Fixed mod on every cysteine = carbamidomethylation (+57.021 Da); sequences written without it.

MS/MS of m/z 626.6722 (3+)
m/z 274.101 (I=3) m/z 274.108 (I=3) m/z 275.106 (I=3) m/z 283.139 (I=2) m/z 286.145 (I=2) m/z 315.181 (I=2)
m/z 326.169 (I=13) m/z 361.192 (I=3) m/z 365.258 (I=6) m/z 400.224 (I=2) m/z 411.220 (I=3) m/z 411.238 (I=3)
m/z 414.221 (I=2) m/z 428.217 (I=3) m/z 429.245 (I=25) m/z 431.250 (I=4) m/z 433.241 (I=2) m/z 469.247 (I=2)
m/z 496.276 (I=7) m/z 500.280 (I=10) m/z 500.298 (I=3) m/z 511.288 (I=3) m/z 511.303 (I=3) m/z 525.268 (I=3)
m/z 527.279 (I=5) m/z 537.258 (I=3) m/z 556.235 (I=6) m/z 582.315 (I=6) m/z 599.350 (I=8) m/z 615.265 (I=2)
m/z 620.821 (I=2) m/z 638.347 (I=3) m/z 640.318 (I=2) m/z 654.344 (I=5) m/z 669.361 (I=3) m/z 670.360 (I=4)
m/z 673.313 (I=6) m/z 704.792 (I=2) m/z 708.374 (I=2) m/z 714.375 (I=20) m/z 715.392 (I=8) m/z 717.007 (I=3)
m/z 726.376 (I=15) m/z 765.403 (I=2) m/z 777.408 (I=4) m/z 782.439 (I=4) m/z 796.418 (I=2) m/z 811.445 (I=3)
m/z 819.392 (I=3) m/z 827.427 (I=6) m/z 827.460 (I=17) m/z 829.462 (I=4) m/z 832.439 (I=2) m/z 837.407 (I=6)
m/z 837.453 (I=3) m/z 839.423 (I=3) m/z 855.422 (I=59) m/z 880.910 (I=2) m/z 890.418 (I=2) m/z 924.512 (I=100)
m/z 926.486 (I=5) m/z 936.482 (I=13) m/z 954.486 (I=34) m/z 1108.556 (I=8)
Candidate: DGKPLASGEVPLDVAPQGK (99%)
Explained intensity: 73%
Bond coverage: 11 of 18
Taxon: Escherichia coli
Measured neutral mass: 1876.995 Da
Specificity: one end was not made by the enzyme
Explained peaks: 274.101 -> internal SGE, 283.139 -> b3-H2O, 326.169 -> internal EVP, 428.217 -> b9++, 429.245 -> y4, 496.276 -> internal PLDVA, 500.280 -> y5, 511.288 -> b5, 582.315 -> b6, 599.350 -> y6, 640.318 -> b13++, 669.361 -> b7, 708.374 -> b8-H2O, 714.375 -> y7, 726.376 -> b8, 765.403 -> b16-NH3++, 827.427 -> a9, 827.460 -> y8, 837.407 -> b9-H2O, 855.422 -> b9, 924.512 -> y9, 926.486 -> a10, 936.482 -> b10-H2O, 954.486 -> b10

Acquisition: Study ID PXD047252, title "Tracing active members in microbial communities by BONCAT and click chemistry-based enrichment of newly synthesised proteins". The study's record names Saccharomyces cerevisiae and Escherichia coli str. K-12 substr. W3110. Experimental condition: extract: newly synthesised protein eluate (amino acid-blocked streptavidin beads). Proteins were digested with trypsin. The instrument was Bruker Daltonics timsTOF series.